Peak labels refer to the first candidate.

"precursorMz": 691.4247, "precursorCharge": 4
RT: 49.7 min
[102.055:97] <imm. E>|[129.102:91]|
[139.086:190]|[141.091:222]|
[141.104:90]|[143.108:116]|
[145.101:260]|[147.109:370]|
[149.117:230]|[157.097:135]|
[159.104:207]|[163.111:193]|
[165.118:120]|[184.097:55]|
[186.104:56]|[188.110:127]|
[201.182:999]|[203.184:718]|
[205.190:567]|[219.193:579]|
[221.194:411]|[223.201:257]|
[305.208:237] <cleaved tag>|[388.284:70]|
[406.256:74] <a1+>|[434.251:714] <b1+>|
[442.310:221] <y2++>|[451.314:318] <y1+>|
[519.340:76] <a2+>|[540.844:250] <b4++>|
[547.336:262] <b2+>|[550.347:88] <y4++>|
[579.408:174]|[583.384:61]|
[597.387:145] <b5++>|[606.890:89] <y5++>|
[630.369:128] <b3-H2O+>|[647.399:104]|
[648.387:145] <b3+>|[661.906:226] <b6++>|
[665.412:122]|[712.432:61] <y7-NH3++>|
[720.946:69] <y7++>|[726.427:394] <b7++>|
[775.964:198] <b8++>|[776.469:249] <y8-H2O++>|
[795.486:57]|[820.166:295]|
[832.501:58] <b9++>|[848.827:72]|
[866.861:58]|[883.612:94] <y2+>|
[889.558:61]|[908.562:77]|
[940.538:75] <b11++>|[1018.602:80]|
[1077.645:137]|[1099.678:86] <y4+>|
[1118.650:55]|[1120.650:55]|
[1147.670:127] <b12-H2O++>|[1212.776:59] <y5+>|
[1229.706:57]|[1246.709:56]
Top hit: (itraq8)-EITK(itraq8)LEEVLTDK(itraq8)K(itraq8)
Confidence: confident
Other contenders: -
Modified residues: an iTRAQ 8-plex tag on the N-terminus, an iTRAQ 8-plex tag on K4, an iTRAQ 8-plex tag on K12 and an iTRAQ 8-plex tag on K13 | Formula: C96[13C]28H216N28[15N]4O36 | Monoisotopic mass: 2761.6876 Da | Mass error: -6.5 ppm | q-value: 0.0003 | Protein's organism: Capra hircus | Measured neutral mass: 2761.670 Da | Order not fixed by the main ion series: T10-D11

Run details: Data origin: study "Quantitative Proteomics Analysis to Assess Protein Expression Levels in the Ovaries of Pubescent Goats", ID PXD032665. The sample was sourced from Capra hircus. Recorded for this sample: strain: Anhui white goat; material: ovary; itraq mix: prepubertal and pubertal ovaries. The digesting enzyme was trypsin. Acquisition was done on Q Exactive HF.